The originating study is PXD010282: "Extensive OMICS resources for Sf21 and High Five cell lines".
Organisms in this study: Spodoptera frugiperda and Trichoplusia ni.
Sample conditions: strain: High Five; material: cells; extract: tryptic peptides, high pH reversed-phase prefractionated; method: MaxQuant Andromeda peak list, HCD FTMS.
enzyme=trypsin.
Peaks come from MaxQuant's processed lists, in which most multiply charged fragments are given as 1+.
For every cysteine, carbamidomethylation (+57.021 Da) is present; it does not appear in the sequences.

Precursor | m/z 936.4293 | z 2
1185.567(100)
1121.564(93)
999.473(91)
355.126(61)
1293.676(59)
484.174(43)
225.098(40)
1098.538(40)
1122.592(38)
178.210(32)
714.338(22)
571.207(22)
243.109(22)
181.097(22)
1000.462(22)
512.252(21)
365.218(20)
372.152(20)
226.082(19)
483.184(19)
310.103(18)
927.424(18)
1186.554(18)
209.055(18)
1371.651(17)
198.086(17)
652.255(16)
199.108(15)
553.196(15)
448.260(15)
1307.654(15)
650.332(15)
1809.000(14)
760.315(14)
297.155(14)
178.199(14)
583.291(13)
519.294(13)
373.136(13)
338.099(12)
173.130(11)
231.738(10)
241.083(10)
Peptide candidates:
1. QNEESVSVGEVMAM[+15.9949]FAK, 0.99
PTMs: oxidation on M14 | Chemical formula: C78H126N20O29S2 | Explained intensity: 63% | Cleavages seen: 10 of 16 | Precursor neutral mass: 1870.844 Da
Explained peaks: [(1185.567, "y11"), (1121.564, "y11-CH4SO"), (999.473, "y9"), (355.126, "b3-NH3"), (484.174, "b4-NH3"), (225.098, "b2-H2O"), (1098.538, "y10"), (714.338, "y6"), (571.207, "b5-NH3"), (243.109, "b2"), (512.252, "y4"), (365.218, "y3"), (372.152, "b3"), (226.082, "b2-NH3"), (483.184, "b4-H2O"), (927.424, "precursor-H2O++"), (1371.651, "y13"), (650.332, "y6-CH4SO"), (583.291, "y5"), (519.294, "y5-CH4SO"), (373.136, "int(NEE)")]